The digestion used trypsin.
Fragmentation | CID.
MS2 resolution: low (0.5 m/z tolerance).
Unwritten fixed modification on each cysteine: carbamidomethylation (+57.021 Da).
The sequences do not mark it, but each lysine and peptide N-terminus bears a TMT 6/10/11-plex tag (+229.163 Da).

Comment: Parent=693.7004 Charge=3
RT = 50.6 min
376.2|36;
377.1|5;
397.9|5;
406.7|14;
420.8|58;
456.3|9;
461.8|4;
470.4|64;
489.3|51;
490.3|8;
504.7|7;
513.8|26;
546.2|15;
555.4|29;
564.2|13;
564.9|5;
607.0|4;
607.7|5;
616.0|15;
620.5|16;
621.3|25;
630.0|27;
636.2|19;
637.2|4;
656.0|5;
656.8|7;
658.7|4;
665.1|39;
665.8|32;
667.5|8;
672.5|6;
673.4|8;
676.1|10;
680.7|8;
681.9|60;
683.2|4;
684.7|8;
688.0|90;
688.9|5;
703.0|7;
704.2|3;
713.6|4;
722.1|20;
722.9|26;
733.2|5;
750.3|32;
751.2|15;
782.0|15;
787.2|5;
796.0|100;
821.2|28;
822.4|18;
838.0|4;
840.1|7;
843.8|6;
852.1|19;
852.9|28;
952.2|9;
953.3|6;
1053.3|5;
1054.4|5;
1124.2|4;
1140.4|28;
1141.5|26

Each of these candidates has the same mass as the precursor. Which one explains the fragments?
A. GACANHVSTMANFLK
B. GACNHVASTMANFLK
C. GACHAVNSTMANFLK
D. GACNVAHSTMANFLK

A, sequence GACANHVSTMANFLK. Looking at matched b and y ions, we get 21 for A, 17 for B, 16 for C and 16 for D.

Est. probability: 0.99
Identified fragments:
  796.0 b13 2+
  470.4 b7 2+
  420.8 b6 2+
  489.3 y2
  665.1 b11 2+
  376.2 y1
  750.3 y4
  821.2 y5
  1140.4 y8
  630.0 b10 2+
  513.8 b8 2+
  722.1 b12 2+
  636.2 y3
  822.4 y5 13C
  620.5 y9 2+ or b10-H2O 2+
  751.2 y4 13C
  564.2 b9 2+
  952.2 y6
  490.3 y2 13C
  840.1 b6
  703.0 b5
  953.3 y6 13C
  1053.3 y7
  377.1 y1 13C
  733.2 y4-NH3
  637.2 y3 13C
  704.2 b5 13C